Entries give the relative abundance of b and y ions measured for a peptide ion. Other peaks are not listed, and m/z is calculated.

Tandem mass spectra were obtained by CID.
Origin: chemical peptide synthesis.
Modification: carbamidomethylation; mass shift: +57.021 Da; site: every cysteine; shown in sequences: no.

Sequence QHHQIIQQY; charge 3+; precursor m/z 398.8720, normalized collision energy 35
[
133.566 | 1 [b2++]
182.081 | 27 [y1+]
202.095 | 1 [b3++]
266.125 | 1 [b2+]
310.140 | 2 [y2+]
322.667 | 1 [b5++]
379.209 | 3 [b6++]
403.184 | 1 [b3+]
438.198 | 1 [y3+]
443.238 | 28 [b7++]
507.267 | 100 [b8++]
531.242 | 1 [b4+]
533.775 | 1 [y8++]
551.282 | 1 [y4+]
644.326 | 1 [b5+]
664.366 | 1 [y5+]
757.410 | 1 [b6+]
885.469 | 1 [b7+]
]

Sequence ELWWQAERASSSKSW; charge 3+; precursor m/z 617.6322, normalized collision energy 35
[
205.097 | 14 [y1+]
243.134 | 5 [b2+]
254.132 | 1 [y4++]
292.129 | 6 [y2+]
341.164 | 1 [y6++]
376.682 | 1 [y7++]
420.224 | 5 [y3+]
429.213 | 9 [b3+]
454.733 | 27 [y8++]
507.256 | 23 [y4+]
519.254 | 22 [y9++]
550.270 | 15 [b8++]
554.773 | 50 [y10++]
585.788 | 14 [b9++]
594.288 | 45 [y5+]
629.304 | 5 [b10++]
672.820 | 4 [b11++]
681.320 | 26 [y6+]
711.842 | 100 [y12++]
716.336 | 4 [b12++]
743.351 | 6 [b5+]
752.357 | 16 [y7+]
780.384 | 6 [b13++]
804.881 | 87 [y13++]
814.388 | 71 [b6+]
823.900 | 34 [b14++]
861.423 | 3 [y14++]
908.458 | 1 [y8+]
943.431 | 3 [b7+]
1037.501 | 1 [y9+]
1099.532 | 1 [b8+]
1108.538 | 1 [y10+]
1170.569 | 1 [b9+]
1344.633 | 1 [b11+]
1431.665 | 1 [b12+]
]

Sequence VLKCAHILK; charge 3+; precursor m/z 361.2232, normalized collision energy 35
[
147.113 | 4 [y1+]
171.131 | 1 [b3++]
187.144 | 1 [y3++]
213.160 | 9 [b2+]
251.146 | 1 [b4++]
255.674 | 1 [y4++]
260.197 | 3 [y2+]
286.665 | 1 [b5++]
291.192 | 1 [y5++]
341.255 | 4 [b3+]
355.194 | 1 [b6++]
371.207 | 4 [y6++]
373.281 | 5 [y3+]
435.255 | 100 [y7++]
468.278 | 4 [b8++]
491.797 | 36 [y8++]
501.285 | 1 [b4+]
510.340 | 2 [y4+]
572.323 | 1 [b5+]
581.377 | 2 [y5+]
709.381 | 1 [b6+]
741.408 | 11 [y6+]
822.465 | 1 [b7+]
869.503 | 1 [y7+]
]

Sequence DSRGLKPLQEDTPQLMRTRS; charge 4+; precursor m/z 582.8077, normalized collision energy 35
[
180.087 | 1 [b3++]
182.103 | 1 [y3++]
203.066 | 1 [b2+]
208.598 | 1 [b4++]
217.452 | 1 [y5+++]
252.145 | 1 [b7+++]
255.146 | 1 [y6+++]
260.154 | 1 [y4++]
262.151 | 1 [y2+]
265.140 | 1 [b5++]
297.832 | 1 [y7+++]
325.674 | 1 [y5++]
329.188 | 1 [b6++]
330.183 | 1 [y8+++]
332.526 | 1 [b9+++]
359.167 | 3 [b3+]
363.199 | 8 [y3+]
363.866 | 2 [y9+++]
375.540 | 4 [b10+++]
377.714 | 6 [b7++]
382.216 | 2 [y6++]
402.208 | 1 [y10+++]
416.189 | 2 [b4+]
434.256 | 10 [b8++]
447.565 | 2 [b12+++]
479.916 | 2 [b13+++]
494.771 | 17 [y8++]
498.285 | 4 [b9++]
519.300 | 3 [y4+]
525.603 | 6 [y13+++]
529.273 | 23 [b5+]
545.295 | 100 [y9++]
557.954 | 40 [y14+++]
560.297 | 5 [b15+++]
562.807 | 14 [b10++]
600.653 | 3 [y15+++]
602.809 | 16 [y10++]
620.320 | 15 [b11++]
638.347 | 2 [y16+++]
650.340 | 2 [y5+]
657.354 | 47 [y17+++]
657.368 | 47 [b6+]
667.330 | 62 [y11++]
670.844 | 13 [b12++]
689.693 | 3 [b18+++]
709.388 | 7 [y18+++]
719.370 | 2 [b13++]
731.359 | 81 [y12++]
738.399 | 2 [y19+++]
741.727 | 7 [b19+++]
754.421 | 1 [b7+]
783.400 | 5 [b14++]
787.901 | 12 [y13++]
836.428 | 26 [y14++]
839.942 | 1 [b15++]
867.505 | 4 [b8+]
891.483 | 1 [y7+]
900.475 | 1 [y15++]
905.462 | 1 [b16++]
983.512 | 1 [b17++]
985.528 | 1 [y17++]
988.536 | 1 [y8+]
995.563 | 1 [b9+]
1063.579 | 1 [y18++]
1089.583 | 1 [y9+]
1124.606 | 1 [b10+]
1239.633 | 1 [b11+]
]

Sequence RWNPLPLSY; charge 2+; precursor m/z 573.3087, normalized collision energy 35
[
182.081 | 7 [y1+]
269.113 | 13 [y2+]
334.187 | 1 [b5++]
343.188 | 1 [b2+]
382.197 | 2 [y3+]
382.714 | 2 [b6++]
439.256 | 4 [b7++]
457.231 | 11 [b3+]
479.250 | 87 [y4+]
482.772 | 22 [b8++]
554.283 | 3 [b4+]
592.334 | 1 [y5+]
667.367 | 100 [b5+]
689.387 | 9 [y6+]
764.420 | 1 [b6+]
803.430 | 1 [y7+]
877.504 | 21 [b7+]
964.536 | 16 [b8+]
]

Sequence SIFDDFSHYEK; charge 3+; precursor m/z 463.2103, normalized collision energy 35
[
147.113 | 1 [y1+]
201.123 | 29 [b2+]
220.113 | 1 [y3++]
276.155 | 1 [y2+]
288.642 | 1 [y4++]
332.158 | 1 [y5++]
348.192 | 2 [b3+]
405.693 | 4 [y6++]
439.219 | 1 [y3+]
463.206 | 1 [y7++]
463.219 | 1 [b4+]
475.206 | 1 [b8++]
520.720 | 16 [y8++]
576.278 | 1 [y4+]
578.246 | 1 [b5+]
594.254 | 100 [y9++]
621.259 | 1 [b10++]
650.796 | 2 [y10++]
663.310 | 1 [y5+]
725.314 | 1 [b6+]
810.378 | 1 [y6+]
812.346 | 1 [b7+]
925.405 | 1 [y7+]
949.405 | 1 [b8+]
1040.432 | 1 [y8+]
1112.468 | 1 [b9+]
1187.500 | 1 [y9+]
]